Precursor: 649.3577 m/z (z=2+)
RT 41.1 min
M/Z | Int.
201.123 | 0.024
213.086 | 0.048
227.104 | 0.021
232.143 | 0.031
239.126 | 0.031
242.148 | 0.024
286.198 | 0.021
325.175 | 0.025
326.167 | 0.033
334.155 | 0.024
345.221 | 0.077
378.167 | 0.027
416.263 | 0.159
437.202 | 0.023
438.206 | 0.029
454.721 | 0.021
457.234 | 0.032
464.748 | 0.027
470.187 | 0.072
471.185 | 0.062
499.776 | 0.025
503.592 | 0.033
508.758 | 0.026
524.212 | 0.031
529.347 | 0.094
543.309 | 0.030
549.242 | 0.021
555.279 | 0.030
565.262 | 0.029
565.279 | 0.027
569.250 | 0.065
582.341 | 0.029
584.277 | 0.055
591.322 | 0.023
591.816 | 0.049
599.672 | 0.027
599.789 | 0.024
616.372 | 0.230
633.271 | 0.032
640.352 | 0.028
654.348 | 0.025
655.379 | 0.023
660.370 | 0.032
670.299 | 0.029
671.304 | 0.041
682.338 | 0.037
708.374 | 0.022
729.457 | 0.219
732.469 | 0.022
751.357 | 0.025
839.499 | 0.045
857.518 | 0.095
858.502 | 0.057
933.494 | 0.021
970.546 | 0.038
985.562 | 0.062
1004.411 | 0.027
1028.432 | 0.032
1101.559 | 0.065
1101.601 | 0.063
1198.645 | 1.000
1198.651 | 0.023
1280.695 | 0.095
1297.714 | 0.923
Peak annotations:
232.143 → y(2)
345.221 → y(3)
416.263 → y(4)
529.347 → y(5)
616.372 → y(6)
729.457 → y(7)
857.518 → y(8)
1101.601 → y(10)
1198.645 → y(11)
569.250 → b(5)
682.338 → b(6)
839.499 → y(8)-H2O
591.322 → y(11)-NH3++
751.357 → b(7)-H2O
654.348 → a(6)
640.352 → precursor-H2O++
1297.714 → precursor
201.123 → int LS
213.086 → int PD
242.148 → int QL
470.187 → int PDEQ
670.299 → int PDEQLS
Possible sequences:
  VPDEQLSLAIGR [0.99]
Modifications: none | Molecular formula: C56H96N16O19 | Precursor mass error: -2.2 ppm | Matched intensity: 70% | Protein: Transcription termination/antitermination protein NusA (nusA, A0A0H3C3M7) | Position in protein: 318-329 | Protein's organism: Caulobacter vibrioides | Termini: one end was not made by the enzyme

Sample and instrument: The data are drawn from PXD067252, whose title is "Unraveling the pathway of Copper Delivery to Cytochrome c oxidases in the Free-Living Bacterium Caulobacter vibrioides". In terms of species, the sample is from Caulobacter vibrioides NA1000. Experimental condition: strain: NA1000; material: whole cells. enzyme=trypsin. MS used: timsTOF Pro.